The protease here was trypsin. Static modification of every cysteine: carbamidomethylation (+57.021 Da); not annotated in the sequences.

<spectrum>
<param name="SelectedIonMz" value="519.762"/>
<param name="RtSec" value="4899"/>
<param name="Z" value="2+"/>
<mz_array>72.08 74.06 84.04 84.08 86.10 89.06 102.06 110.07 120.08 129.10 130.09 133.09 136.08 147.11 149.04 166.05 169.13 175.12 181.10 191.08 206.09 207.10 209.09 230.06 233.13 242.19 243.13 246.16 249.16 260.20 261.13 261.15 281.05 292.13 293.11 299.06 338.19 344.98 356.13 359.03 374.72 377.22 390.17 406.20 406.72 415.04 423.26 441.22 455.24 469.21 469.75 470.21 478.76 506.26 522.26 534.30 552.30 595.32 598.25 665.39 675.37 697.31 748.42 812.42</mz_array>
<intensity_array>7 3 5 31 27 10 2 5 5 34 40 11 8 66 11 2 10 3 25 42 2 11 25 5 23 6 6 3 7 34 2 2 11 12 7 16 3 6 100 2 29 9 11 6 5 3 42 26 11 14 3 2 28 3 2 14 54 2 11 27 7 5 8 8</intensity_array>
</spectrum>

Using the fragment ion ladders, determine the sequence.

Precursor record: m/z 519.762 | charge 2+ | neutral mass 1037.509 Da.

The y series goes from the C-terminus, and its starting value is water plus a proton (19.018):
y1 147.11: +128.09 = K
y2 260.20: +113.09 = L/I
y3 423.26: +163.06 = Y
y4 552.30: +129.04 = E
y5 665.39: +113.09 = L/I
y6 812.42: +147.03 = M(+15.99)
MH+ - last y ion: 226.10 = a gap that fits E + P (order open)

What the steps support is [gap 226.10]M(+15.99)LEYLK; they leave the rest open. Read L as L or I.

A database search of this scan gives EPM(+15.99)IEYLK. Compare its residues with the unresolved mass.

Gap 226.10 -> EP (226.095)
The peptide's calculated mass is 1037.510 Da.

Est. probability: 99%
Marked peaks: [(84.04, "immonium E-18"), (84.08, "immonium K-17"), (86.10, "immonium L/I"), (102.06, "a1"), (129.10, "y1-18"), (130.09, "y1-17"), (136.08, "immonium Y"), (147.11, "y1"), (209.09, "b2-18"), (233.13, "int(M(+15.99)I-28)"), (242.19, "y2-18"), (243.13, "int(IE)"), (260.20, "y2"), (261.13, "int(M(+15.99)I)"), (293.11, "int(EY)"), (356.13, "b3-18"), (374.72, "y6-64^2+"), (390.17, "int(M(+15.99)IE)"), (406.20, "int(IEY)"), (406.72, "y6^2+"), (423.26, "y3"), (455.24, "y7^2+"), (469.21, "b4-18"), (534.30, "y4-18"), (552.30, "y4"), (598.25, "b5-18"), (665.39, "y5"), (748.42, "y6-64"), (812.42, "y6")]